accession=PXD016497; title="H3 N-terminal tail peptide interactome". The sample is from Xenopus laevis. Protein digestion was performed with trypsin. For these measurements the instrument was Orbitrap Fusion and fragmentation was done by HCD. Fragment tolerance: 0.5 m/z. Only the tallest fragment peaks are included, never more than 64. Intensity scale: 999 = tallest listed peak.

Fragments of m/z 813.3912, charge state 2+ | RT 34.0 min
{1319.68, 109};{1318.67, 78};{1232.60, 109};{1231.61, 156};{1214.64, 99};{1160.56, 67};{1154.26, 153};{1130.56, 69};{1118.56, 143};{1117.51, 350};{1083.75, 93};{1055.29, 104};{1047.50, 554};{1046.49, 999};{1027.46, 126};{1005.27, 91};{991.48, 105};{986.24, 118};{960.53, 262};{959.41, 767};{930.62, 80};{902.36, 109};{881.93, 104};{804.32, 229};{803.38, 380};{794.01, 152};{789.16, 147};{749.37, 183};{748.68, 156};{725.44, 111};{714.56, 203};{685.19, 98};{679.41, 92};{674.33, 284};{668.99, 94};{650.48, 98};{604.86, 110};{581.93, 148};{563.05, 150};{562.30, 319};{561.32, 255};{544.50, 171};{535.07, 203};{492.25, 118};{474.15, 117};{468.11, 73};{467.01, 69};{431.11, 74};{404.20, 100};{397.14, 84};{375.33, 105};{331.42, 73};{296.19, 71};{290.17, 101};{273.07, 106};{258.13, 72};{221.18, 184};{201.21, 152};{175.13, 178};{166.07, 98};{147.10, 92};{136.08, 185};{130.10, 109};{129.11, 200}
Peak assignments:
mz,ion
175.13,y(1)
221.18,b(2)
290.17,b(3)-H2O
474.15,y(4)
492.25,b(5)-NH3
561.32,y(5)
562.30,b(6)-H2O
674.33,y(6)
803.38,y(7)
902.36,y(8)
959.41,y(9)
960.53,y(9) 13C
1046.49,y(10)
1047.50,y(10) 13C
1117.51,y(11)
1118.56,y(11) 13C
1231.61,y(12)
1232.60,y(12) 13C
1318.67,y(13)
Putative IDs:
* YGSSNASGVEISAVER (high, 99%)
Modifications: none
Error: -0.9 ppm
Share of listed intensity explained: 51%
Bond coverage: 12 of 15
Measured neutral mass: 1624.768 Da
Stretches of unproven order: Y1-G2, A13-E15